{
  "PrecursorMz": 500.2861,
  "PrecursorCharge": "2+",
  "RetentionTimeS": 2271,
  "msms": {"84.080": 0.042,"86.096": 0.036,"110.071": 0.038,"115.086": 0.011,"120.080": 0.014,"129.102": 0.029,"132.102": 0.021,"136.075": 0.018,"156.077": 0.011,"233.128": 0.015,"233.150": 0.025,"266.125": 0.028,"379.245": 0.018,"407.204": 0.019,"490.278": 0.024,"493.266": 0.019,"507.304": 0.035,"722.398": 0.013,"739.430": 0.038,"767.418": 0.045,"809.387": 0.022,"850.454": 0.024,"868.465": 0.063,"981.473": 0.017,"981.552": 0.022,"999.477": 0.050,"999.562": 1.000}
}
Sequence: KIHQPYTL (strong, 95%)
Molecular formula: C47H74N12O12
Precursor mass error: +2.7 ppm
Explained intensity: 85%
Bond coverage: 4 of 7
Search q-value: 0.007
Interpreted peaks: 84.080 is imm. K-NH3, 86.096 is imm. L/I, 110.071 is imm. H, 132.102 is y1, 136.075 is imm. Y, 233.150 is y2, 379.245 is b3, 490.278 is b4-NH3, 493.266 is y4, 507.304 is b4, 739.430 is a6, 767.418 is b6, 850.454 is b7-H2O, 868.465 is b7, 999.562 is parent

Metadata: The origin of the sample is Homo sapiens. Experimental condition: run type: fraction series; strain: SK-N-MC expressing HLA-A*02:01; material: cells; health: Ewing sarcoma; treatment: untreated; extract: HLA class I peptides (bb7.2 immunoprecipitation); fraction: 7. Note that the peptides were measured with no protease digestion. Recorded on Orbitrap Fusion.